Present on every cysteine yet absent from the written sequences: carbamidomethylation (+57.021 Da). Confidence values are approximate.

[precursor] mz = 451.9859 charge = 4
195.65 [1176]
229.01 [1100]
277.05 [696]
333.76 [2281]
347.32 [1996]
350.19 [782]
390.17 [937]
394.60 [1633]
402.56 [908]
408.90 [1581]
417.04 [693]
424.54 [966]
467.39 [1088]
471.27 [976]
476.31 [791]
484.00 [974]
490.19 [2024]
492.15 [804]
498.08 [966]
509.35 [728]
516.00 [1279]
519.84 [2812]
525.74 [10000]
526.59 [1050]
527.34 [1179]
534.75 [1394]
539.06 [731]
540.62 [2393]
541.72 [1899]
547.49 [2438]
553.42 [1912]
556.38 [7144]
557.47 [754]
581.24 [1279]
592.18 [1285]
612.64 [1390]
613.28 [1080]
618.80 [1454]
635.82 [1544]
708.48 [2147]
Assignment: GKKPGIICEETSDSKR (99%)
PTMs: only the fixed ones
Formula: C74H129N23O27S
Monoisotopic mass: 1803.9149 Da
Precursor error: -0.2 ppm
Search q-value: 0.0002
Protein match: Leucine-rich repeat-containing protein 49 (Lrrc49, Q91YK0)
Protein's organism: Mus musculus
Neutral mass: 1803.914 Da
Residues whose order the peaks leave open: G1-I6, E9-T11, S12-D13, S14-R16
Peak assignments: y3²⁺ at 195.65; y3 at 390.17; y8²⁺ at 476.31; y9²⁺ at 556.38; b6 at 581.24; y5 at 592.18; y10²⁺ at 612.64; b13²⁺ at 708.48

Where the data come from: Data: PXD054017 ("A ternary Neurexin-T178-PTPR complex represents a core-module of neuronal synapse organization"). Organisms in this study: Mus musculus and Rattus norvegicus. Recorded for this sample: material: brain membrane fraction; treatment: affinity purification with anti-NRX3; method: Orbitrap Elite, CID top10. Digestion of the proteins employed trypsin. Fragment m/z values are accurate only to about 0.5.